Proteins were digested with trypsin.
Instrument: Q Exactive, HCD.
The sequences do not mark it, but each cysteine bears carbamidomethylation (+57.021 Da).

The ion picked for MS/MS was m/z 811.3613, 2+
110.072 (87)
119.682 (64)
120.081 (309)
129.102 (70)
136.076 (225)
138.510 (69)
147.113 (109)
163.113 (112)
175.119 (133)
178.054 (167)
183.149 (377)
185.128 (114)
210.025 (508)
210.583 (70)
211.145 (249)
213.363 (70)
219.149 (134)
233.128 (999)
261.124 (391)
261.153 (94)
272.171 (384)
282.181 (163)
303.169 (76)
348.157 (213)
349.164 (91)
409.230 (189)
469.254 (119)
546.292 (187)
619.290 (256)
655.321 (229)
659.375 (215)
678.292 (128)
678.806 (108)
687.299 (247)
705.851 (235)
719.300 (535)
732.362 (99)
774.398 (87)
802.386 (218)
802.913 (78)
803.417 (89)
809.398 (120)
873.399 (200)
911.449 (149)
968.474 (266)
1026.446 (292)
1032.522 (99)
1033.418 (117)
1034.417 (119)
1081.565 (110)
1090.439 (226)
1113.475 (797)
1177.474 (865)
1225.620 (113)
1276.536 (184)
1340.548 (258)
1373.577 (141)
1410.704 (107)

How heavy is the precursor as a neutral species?
With 1.00728 as the proton mass, (m/z − 1.00728) × 2 = 1620.708 Da.

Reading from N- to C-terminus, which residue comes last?
Arginine, written R.

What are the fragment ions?
  175.119 y1 +R
  469.254 y3 +FF
  655.321 y5 +GE
  873.399 y7 +AM[Oxidation]
  1033.418 y8 +C
  1090.439 y9 +G
  1177.474 y10 +S
  1340.548 y11 +Y
  719.300 y12++ +P
  185.128 b2 +LA
  282.181 b3 +P
  809.398 y7-CH4SO
  1026.446 y9-CH4SO
  1113.475 y10-CH4SO
  1276.536 y11-CH4SO
  687.299 y12-CH4SO++
  348.157 int(PYS)
  120.081 Imm-F
  136.076 Imm-Y
  1034.417 y8 M+1

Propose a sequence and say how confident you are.
LAPYSGCAM[Oxidation]GEFFR, 0.99

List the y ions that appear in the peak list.
y1, y3, y5, y7, y8, y9, y10, y11 and y12.